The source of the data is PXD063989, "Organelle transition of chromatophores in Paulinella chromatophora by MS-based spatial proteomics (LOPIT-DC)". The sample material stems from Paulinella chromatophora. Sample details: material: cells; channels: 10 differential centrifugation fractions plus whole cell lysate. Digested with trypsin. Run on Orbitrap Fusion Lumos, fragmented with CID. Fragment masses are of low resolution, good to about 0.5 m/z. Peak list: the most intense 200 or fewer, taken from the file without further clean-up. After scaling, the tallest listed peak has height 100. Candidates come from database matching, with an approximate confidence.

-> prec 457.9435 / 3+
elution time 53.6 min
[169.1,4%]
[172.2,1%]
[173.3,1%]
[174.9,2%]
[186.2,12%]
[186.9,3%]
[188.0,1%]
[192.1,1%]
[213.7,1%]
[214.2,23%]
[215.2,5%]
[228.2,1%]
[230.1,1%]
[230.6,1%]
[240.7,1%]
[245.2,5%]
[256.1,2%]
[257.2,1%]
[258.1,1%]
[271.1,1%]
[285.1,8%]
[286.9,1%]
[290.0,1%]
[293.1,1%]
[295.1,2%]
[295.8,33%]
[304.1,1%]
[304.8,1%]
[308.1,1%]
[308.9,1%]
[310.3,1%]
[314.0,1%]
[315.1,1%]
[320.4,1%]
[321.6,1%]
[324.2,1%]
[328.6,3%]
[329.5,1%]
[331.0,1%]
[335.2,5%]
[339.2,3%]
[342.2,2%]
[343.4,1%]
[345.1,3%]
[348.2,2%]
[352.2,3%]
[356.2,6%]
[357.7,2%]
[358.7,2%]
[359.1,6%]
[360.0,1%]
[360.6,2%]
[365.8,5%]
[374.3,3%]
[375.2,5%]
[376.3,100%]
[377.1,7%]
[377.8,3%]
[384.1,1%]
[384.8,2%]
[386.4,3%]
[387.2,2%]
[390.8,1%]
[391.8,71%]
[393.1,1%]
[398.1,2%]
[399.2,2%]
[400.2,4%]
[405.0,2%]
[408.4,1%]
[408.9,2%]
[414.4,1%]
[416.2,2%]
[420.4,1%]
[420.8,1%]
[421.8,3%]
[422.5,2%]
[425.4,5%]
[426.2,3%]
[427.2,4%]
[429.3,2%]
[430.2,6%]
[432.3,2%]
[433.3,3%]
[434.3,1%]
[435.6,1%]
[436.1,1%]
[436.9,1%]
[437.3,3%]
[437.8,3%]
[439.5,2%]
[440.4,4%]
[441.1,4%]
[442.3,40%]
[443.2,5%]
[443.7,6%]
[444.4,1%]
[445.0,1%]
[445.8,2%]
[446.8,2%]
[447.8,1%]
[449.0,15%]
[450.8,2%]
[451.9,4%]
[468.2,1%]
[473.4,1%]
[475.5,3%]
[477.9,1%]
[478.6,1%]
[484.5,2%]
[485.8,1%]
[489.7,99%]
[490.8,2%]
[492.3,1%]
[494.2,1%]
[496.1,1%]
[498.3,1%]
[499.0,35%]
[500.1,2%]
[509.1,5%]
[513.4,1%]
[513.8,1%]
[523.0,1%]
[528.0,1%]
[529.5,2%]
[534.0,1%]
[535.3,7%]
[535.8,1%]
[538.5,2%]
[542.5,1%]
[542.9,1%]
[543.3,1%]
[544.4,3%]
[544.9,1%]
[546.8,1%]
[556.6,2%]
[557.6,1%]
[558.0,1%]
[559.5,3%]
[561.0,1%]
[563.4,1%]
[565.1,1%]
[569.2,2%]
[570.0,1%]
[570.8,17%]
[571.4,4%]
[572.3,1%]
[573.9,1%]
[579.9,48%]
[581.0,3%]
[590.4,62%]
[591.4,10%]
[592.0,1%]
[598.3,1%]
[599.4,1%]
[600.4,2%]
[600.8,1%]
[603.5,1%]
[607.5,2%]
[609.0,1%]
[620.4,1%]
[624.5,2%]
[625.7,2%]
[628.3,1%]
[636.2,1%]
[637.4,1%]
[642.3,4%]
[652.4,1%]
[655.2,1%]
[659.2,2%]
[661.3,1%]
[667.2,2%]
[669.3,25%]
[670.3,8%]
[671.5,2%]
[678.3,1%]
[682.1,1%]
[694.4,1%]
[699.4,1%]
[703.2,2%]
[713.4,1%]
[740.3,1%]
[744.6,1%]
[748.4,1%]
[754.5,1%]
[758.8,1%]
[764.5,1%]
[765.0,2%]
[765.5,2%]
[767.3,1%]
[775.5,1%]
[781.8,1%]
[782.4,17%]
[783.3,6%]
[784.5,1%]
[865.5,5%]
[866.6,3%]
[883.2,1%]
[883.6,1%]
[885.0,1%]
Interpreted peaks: a2 = 186.2 | b2 = 214.2 | b3 = 285.1 | y3(2+) = 295.8 | b4-NH3 = 339.2 | b4 = 356.2 | y1 = 376.3 | y1 M+1 = 377.1 | b9(2+) = 391.8 | b10(2+) = 442.3 | b11-H2O(2+) = 489.7 | b11(2+) = 499.0 | y9(2+) = 544.4 | y10-H2O(2+) = 570.8 | y10(2+) = 579.9 | y3 = 590.4 | y3 M+1 = 591.4 | b8 = 669.3 | b8 M+1 = 670.3 | b9 = 782.4 | b9 M+1 = 783.3
Sequence: NVAAGANAITLK[+229.1629]
Conf.: 99%
Modified residues: a TMT 6/10/11-plex tag on K12
Chemical formula: C57[13C]4H107N16[15N]O18
Calculated mass: 1370.8085 Da
Precursor error: +0.2 ppm
Explained intensity: 65%
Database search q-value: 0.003
Precursor neutral mass: 1370.809 Da